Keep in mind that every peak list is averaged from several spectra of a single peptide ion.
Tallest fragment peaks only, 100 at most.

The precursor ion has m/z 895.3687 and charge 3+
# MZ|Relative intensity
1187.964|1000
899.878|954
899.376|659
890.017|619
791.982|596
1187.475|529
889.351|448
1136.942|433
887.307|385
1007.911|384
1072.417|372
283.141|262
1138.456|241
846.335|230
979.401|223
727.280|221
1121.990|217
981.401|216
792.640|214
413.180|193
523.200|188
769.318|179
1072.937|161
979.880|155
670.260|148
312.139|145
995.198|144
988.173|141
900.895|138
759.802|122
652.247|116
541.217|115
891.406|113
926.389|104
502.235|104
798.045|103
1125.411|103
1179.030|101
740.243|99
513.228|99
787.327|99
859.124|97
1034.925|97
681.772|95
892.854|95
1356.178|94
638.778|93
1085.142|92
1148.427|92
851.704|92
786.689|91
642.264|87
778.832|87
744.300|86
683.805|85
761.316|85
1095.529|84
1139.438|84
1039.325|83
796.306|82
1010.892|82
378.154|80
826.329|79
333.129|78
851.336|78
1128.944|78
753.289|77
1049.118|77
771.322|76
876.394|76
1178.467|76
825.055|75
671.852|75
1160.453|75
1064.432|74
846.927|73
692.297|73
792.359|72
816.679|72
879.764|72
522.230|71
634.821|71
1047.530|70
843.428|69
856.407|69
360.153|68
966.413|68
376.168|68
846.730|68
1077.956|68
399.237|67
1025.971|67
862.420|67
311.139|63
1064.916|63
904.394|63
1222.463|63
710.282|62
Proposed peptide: FYTEEGC[Carbamidomethyl]PYGDTC[Carbamidomethyl]TFLHDEQSK
Confidence: 0.90
Modifications: carbamidomethylation on C7 and carbamidomethylation on C13 | Formula: C116H162N28O42S2 | Share of listed intensity explained: 52% | Residues whose order the peaks leave open: P8-Y9, G10-T14, L16-K22
Annotated peaks: 283.141 is a2+; 311.139 is b2+; 502.235 is y8++; 513.228 is a4+; 522.230 is C[Carbamidomethyl]TFL internal; 523.200 is b4-H2O+; 541.217 is b4+; 642.264 is a5+; 652.247 is b5-H2O+; 670.260 is b5+; 727.280 is b6+; 769.318 is y13++; 791.982 is y20+++; 846.335 is y21+++; 856.407 is y7+; 887.307 is b7+; 889.351 is parent-H2O+++; 899.376 is y15++; 899.878 is y15++ 13C; 979.401 is y16++; 1007.911 is y17++; 1072.417 is y18++; 1136.942 is y19++; 1178.467 is y20-H2O++; 1187.475 is y20++; 1187.964 is y20++ 13C

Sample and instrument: The sample material stems from Zea mays. Fragmentation used: CID.